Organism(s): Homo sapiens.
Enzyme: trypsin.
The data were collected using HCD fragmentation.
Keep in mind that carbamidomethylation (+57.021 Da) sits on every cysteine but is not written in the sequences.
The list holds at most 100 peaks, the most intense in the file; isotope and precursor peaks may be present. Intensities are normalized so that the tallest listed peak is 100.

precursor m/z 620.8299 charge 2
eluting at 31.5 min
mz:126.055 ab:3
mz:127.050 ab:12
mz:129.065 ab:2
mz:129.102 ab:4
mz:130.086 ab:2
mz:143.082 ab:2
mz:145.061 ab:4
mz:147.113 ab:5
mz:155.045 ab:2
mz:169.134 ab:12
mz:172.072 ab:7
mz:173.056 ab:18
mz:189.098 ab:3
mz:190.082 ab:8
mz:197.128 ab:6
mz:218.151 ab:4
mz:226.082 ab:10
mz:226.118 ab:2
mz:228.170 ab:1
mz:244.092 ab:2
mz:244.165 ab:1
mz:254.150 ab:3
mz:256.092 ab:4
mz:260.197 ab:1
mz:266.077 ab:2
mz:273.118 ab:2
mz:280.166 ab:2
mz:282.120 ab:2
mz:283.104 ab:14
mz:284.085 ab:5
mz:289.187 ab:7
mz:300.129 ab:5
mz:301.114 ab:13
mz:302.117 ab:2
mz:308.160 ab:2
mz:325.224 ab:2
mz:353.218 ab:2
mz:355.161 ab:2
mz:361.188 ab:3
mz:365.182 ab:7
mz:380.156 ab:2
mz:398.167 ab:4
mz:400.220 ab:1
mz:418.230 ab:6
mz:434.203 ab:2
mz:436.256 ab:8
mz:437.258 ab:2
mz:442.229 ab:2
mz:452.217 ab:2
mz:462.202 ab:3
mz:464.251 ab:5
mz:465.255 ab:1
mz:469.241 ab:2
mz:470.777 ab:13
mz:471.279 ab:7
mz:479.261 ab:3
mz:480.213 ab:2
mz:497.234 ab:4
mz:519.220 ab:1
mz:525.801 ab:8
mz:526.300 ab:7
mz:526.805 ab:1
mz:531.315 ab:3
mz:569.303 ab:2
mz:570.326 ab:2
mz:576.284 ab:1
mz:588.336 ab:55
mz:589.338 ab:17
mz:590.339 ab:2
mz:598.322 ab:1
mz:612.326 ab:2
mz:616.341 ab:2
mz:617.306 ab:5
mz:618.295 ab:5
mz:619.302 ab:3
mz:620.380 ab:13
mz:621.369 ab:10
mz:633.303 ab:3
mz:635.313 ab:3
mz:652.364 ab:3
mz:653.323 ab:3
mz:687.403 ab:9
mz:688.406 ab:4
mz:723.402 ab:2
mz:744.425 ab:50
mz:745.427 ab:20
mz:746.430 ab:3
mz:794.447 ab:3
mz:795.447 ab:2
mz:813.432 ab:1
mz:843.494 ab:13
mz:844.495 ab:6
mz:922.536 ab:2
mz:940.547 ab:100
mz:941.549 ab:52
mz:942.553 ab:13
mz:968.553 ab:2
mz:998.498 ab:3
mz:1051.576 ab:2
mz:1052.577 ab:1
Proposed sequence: GN(+0.98)QPVGVGLEAAK [70%] / GNQ(+0.98)PVGVGLEAAK [25%]
The doubt is over which residue is modified.
Source protein: Thrombospondin-2 (THBS2, P35442) | Protein positions: 628-640
Fragment matches (best match): y1-H2O 129.102, y1-NH3 130.086, AA internal 143.082, a2 145.061, y1 147.113, b2-H2O 155.045, PV-CO internal 169.134, b2 173.056, PV internal 197.128, y2 218.151, QP internal 226.118, N(+0.98)Q internal 244.092, PVG internal 254.150, a3 273.118, b3-H2O 283.104, b3-NH3 284.085, y3 289.187, b3 301.114, b3 13C 302.117, PVGV internal 353.218, b4-H2O 380.156, b4 398.167, y4-H2O 400.220, y4 418.230, a5 469.241, y10^2+ 470.777, y10^2+ 13C 471.279, b5-NH3 480.213, b5 497.234, y11-H2O^2+ 525.801, y11-H2O^2+ 13C 526.300, y11-H2O^2+ 13C2 526.805, y5 531.315, y6-H2O 570.326, y6 588.336, y6 13C 589.338, y6 13C2 590.339, b7-H2O 635.313, b7 653.323, y7 687.403, y7 13C 688.406, y8 744.425, y8 13C 745.427, y8 13C2 746.430, y9 843.494, y9 13C 844.495, y10-H2O 922.536, y10 940.547, y10 13C 941.549, y10 13C2 942.553, y11-NH3 1051.576, y11-NH3 13C 1052.577